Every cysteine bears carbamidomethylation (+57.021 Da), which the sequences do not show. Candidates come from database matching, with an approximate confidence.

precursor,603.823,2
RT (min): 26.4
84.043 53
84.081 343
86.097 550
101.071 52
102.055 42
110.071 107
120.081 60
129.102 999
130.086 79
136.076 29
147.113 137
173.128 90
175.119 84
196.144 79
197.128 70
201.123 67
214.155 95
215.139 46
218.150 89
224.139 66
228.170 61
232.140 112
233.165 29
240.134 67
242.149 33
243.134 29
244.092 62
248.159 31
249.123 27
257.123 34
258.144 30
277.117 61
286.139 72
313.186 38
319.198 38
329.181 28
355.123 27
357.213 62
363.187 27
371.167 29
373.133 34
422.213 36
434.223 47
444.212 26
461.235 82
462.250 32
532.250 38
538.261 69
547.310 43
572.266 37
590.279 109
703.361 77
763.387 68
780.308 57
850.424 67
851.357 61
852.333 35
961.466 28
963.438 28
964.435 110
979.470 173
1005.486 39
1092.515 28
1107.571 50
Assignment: VKEFIENEAK
Estimated confidence: 99%
Alternative assignments: none in contention
PTMs: none; Elemental formula: C54H87N13O18; Calculated monoisotopic mass: 1205.6292 Da; Bonds covered: 8 of 9; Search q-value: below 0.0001; Precursor neutral mass: 1205.631 Da; Residues whose order the peaks leave open: N7-E8
Fragment annotation:
84.043 53 n/a
84.081 343 imm. K-NH3
86.097 550 imm. L/I
101.071 52 n/a
102.055 42 imm. E
110.071 107 n/a
120.081 60 imm. F
129.102 999 y1-H2O
130.086 79 y1-NH3
136.076 29 n/a
147.113 137 y1
173.128 90 n/a
175.119 84 n/a
196.144 79 n/a
197.128 70 n/a
201.123 67 y2-NH3
214.155 95 n/a
215.139 46 n/a
218.150 89 y2
224.139 66 n/a
228.170 61 b2
232.140 112 n/a
233.165 29 n/a
240.134 67 n/a
242.149 33 n/a
243.134 29 n/a
244.092 62 n/a
248.159 31 n/a
249.123 27 n/a
257.123 34 n/a
258.144 30 n/a
277.117 61 n/a
286.139 72 n/a
313.186 38 n/a
319.198 38 n/a
329.181 28 y3-H2O
355.123 27 int. ENE-H2O
357.213 62 b3
363.187 27 n/a
371.167 29 n/a
373.133 34 int. ENE
422.213 36 b7-NH3 2+
434.223 47 n/a
444.212 26 y4-NH3
461.235 82 y4
462.250 32 n/a
532.250 38 n/a
538.261 69 n/a
547.310 43 n/a
572.266 37 y5-H2O
590.279 109 y5
703.361 77 y6
763.387 68 n/a
780.308 57 n/a
850.424 67 y7
851.357 61 n/a
852.333 35 n/a
961.466 28 y8-H2O
963.438 28 n/a
964.435 110 n/a
979.470 173 y8
1005.486 39 n/a
1092.515 28 n/a
1107.571 50 y9

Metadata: Sample organism: Schistosoma mansoni. The digesting enzyme was trypsin.